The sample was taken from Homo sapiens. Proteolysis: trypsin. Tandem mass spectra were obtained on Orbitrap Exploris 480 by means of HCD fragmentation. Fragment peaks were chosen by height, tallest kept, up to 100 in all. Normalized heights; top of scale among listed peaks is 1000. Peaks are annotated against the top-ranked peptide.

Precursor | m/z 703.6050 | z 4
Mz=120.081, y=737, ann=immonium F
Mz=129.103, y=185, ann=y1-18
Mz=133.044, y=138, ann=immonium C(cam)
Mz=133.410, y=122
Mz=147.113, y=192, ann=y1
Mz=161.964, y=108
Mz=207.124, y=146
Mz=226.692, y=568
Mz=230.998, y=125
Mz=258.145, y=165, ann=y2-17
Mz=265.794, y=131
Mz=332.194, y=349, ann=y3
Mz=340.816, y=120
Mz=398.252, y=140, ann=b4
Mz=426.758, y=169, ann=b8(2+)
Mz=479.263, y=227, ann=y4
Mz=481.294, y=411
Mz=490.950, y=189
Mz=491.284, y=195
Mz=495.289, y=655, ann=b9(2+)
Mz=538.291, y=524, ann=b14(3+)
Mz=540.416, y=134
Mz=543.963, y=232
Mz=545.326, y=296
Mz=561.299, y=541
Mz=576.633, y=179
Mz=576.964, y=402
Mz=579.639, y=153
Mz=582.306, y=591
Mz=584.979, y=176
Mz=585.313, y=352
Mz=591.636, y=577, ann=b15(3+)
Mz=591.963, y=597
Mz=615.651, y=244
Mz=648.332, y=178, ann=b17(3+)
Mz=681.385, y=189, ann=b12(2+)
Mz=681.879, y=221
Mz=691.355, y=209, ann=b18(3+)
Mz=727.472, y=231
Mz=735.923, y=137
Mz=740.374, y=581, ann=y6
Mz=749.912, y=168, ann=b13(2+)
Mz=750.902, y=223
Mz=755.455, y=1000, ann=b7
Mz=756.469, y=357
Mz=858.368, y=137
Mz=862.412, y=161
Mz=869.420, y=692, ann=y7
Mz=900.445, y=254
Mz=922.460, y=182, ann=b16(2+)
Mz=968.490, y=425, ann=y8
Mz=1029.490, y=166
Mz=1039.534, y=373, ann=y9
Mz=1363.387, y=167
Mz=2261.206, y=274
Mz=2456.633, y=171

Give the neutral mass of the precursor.
A neutral mass of 2810.391 Da follows from (m/z − 1.00728) × 4.

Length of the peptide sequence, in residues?
A total of 24 residues.

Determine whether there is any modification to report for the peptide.
Yes, the following: carbamidomethylation on C12 and carbamidomethylation on C15.

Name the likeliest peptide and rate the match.
LAGRPLFPHVLC[Carbamidomethyl]HNC[Carbamidomethyl]AVEFNFGQK [99%]

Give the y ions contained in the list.
y1, y3, y4, y6, y7, y8 and y9.

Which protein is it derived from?
Heterogeneous nuclear ribonucleoprotein U (HNRNPU, Q00839), residues 439 to 462.